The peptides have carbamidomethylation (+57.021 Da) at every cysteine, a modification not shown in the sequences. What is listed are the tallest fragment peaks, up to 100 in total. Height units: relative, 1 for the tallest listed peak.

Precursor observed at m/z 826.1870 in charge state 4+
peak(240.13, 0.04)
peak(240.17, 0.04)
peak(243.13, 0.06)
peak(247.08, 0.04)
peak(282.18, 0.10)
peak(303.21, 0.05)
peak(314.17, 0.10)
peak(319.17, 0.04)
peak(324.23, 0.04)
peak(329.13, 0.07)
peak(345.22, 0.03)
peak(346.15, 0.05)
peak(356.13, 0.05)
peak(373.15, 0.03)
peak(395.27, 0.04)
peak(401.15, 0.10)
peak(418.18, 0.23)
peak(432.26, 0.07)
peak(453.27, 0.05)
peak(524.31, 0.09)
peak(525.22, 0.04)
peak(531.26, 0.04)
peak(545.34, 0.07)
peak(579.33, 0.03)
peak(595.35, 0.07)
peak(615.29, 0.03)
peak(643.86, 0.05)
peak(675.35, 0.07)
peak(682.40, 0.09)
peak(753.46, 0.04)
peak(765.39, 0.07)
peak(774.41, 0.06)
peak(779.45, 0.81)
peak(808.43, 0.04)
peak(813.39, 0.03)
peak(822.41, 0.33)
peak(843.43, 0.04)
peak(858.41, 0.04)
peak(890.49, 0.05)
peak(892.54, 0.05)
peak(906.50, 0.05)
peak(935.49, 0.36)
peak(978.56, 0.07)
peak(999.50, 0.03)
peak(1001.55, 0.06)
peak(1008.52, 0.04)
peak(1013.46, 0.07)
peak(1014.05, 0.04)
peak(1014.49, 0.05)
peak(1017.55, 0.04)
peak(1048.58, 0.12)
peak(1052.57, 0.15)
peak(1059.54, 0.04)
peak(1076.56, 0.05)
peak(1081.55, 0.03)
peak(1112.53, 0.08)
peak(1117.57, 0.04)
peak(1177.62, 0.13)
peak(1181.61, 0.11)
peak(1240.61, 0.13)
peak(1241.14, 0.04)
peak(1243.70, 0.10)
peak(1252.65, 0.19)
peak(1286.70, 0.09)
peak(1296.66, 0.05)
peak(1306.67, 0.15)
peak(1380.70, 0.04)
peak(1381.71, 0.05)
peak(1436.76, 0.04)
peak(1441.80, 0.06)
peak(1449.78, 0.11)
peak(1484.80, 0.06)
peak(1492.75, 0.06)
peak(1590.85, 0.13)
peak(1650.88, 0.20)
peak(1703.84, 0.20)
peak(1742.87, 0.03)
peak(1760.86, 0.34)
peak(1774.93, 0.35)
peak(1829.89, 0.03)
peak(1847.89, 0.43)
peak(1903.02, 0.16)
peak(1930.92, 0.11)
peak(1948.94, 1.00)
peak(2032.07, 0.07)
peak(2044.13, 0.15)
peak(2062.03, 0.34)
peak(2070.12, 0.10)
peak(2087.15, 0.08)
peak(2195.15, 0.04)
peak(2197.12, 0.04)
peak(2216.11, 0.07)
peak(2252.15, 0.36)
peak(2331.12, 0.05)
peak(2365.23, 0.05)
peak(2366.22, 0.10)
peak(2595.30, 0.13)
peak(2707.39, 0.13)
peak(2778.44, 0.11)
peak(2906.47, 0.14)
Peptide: APILEALNDLGYEKPSPIQAECIPHLLSGR
Estimated confidence: 99%
Modified residues: only the fixed ones | Mass error: +0.4 ppm | Explained intensity: 34% | Bonds covered: 21 of 29 | From protein: ATP-dependent RNA helicase DeaD (deaD, A0A144G6I7) | Position in protein: 15-44 | Organism: Enterobacter cloacae
Matched peaks:
* 779.45 = y7
* 2252.15 = y20
* 1774.93 = y16
* 1252.65 = y11
* 1903.02 = y17
* 1052.57 = y9
* 1590.85 = y14
* 2707.39 = y24
* 2778.44 = y25
* 1181.61 = y10
* 282.18 = b3
* 2366.22 = y21 iso1
* 314.17 = int(LEA)
* 524.31 = b5
* 682.40 = y6
* 595.35 = b6
* 432.26 = y4
* 2032.07 = y18
* 545.34 = y5
* 892.54 = y8
* 453.27 = int(PILE)
* 2365.23 = y21
* 1381.71 = b13-H2O
* 2195.15 = y19
* 395.27 = b4
* 1117.57 = y20-H2O++
* 319.17 = y3
* 324.23 = int(PIL)
* 1380.70 = y12

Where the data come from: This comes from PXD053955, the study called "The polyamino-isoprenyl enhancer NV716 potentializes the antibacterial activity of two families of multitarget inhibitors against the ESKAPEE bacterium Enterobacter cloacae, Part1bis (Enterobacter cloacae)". Organism(s): Enterobacter cloacae. Experimental condition: strain: ATCC 23355; material: cell lysate; extract: streptavidin enrichment of click-labelled proteins. Protein digestion was performed with trypsin. Instrument = Q Exactive Plus. The software merged each recognised isotope cluster into one peak at charge 1.